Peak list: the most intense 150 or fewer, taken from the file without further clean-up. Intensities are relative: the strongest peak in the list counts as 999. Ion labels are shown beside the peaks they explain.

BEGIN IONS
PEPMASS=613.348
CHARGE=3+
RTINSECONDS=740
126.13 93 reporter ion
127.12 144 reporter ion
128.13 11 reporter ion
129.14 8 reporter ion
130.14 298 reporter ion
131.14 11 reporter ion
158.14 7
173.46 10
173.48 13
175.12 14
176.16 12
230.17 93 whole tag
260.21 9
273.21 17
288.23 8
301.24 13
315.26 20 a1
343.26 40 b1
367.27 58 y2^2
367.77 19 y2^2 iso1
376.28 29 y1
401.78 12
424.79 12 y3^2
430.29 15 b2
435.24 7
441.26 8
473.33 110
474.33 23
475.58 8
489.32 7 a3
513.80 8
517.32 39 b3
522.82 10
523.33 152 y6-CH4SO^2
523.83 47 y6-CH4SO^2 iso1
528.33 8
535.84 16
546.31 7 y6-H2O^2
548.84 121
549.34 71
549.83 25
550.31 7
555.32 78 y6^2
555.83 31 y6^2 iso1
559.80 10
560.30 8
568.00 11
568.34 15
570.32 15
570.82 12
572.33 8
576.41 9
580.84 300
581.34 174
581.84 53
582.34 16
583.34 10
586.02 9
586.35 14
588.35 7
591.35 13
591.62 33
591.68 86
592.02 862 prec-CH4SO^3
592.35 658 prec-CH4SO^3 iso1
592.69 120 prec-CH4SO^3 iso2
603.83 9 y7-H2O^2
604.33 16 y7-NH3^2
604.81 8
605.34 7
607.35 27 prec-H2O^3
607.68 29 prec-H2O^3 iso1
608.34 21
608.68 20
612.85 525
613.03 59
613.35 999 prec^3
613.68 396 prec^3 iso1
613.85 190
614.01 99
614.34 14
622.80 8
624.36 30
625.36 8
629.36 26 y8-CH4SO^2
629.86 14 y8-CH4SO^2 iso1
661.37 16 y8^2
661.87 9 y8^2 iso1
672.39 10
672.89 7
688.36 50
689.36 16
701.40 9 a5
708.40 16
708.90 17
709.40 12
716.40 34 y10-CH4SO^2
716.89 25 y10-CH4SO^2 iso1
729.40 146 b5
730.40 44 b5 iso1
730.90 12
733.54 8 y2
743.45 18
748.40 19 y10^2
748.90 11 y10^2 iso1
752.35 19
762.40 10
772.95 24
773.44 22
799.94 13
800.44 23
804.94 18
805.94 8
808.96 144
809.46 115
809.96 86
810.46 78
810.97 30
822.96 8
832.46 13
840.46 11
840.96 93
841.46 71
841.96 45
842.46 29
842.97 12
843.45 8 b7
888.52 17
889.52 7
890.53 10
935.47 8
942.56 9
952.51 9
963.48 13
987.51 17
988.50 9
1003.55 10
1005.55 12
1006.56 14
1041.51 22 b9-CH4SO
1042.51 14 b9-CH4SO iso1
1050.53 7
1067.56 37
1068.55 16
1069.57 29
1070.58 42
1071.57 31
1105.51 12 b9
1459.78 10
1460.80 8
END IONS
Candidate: (tmt)-LSSPN(deam)GGM(ox)DK(tmt)K(tmt), high
Elemental formula: C70[13C]12H139N16[15N]3O25S
Monoisotopic mass: 1837.0224 Da
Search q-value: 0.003
Observed mass: 1837.022 Da
Stretches of unproven order: P4-N5

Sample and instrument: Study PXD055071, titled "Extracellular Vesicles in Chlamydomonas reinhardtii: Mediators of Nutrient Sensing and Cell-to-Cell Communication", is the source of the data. Sampled organism(s): Chlamydomonas reinhardtii. Experimental condition: material: extracellular vesicles from culture medium. The proteins underwent trypsin digestion. Instrument = Orbitrap Fusion; fragmentation = HCD.